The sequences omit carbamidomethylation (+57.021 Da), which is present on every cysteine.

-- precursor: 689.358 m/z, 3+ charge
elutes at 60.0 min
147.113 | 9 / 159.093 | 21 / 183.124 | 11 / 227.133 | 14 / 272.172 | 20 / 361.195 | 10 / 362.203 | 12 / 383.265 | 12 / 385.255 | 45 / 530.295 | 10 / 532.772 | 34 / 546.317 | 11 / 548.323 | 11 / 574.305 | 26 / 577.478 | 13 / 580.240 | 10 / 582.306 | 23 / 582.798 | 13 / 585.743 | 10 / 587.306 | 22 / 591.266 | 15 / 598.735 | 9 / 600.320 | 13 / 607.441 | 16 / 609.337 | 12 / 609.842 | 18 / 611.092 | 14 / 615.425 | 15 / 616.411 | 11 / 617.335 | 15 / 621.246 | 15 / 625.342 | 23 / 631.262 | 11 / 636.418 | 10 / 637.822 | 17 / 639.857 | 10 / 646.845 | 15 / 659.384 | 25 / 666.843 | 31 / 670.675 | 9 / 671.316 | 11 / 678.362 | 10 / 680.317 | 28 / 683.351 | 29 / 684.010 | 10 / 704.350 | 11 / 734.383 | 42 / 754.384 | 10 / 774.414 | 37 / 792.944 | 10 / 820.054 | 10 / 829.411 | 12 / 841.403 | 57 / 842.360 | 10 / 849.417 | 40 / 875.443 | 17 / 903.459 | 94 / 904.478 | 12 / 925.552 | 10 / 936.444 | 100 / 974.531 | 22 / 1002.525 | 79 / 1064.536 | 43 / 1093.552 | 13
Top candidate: RLIFEN(deam)EVKSDFSDLPR, probability 0.99
Molecular formula: C92H144N24O30
Calculated mass: 2065.0480 Da
Backbone bonds with an ion: 9 of 16
Protein: Acetyl-CoA carboxylase ACC1 (ACC1, S8FE00)
Protein positions: 1573-1589
Species: Toxoplasma gondii
Precursor neutral mass: 2065.052 Da
Residues the ladder does not order: R1-E5, F12-D14, P16-R17
Peak annotations: 272.172 y_2; 385.255 y_3; 734.383 y_6; 849.417 y_7; 936.444 y_8; 1064.536 y_9; 532.772 y_9^2; 582.306 y_10^2; 659.384 b_5; 774.414 b_6; 903.459 b_7; 1002.525 b_8; 609.337 b_10^2; 666.843 b_11^2; 841.403 b_14^2; 637.822 y_11-18^2; 600.320 b_10-18^2; 974.531 a_8; 683.351 parent-18^3; 609.842 b_10^2+i

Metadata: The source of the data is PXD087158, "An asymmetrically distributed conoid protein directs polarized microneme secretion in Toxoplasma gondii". Source organism: Toxoplasma gondii ME49. Recorded for this sample: extract: streptavidin enrichment of biotinylated proteins, in-gel tryptic digest. Proteolysis was carried out with trypsin.